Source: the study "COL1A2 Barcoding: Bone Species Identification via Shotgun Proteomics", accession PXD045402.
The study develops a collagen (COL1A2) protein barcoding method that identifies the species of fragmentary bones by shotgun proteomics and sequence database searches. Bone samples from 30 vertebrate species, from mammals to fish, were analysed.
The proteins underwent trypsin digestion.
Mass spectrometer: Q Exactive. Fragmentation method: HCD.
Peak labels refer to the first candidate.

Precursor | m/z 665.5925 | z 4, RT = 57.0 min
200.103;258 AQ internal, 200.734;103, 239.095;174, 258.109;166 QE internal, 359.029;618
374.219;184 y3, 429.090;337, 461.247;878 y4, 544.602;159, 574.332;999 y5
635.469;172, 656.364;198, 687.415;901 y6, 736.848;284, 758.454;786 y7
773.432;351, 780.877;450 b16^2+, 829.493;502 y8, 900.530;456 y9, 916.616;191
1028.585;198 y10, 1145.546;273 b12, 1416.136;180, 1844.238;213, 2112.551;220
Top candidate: FGQSGGDKGP(ox)VVSAQEAQAAAILSQAR
Estimated probability: 30%
Neutral mass: 2658.341 Da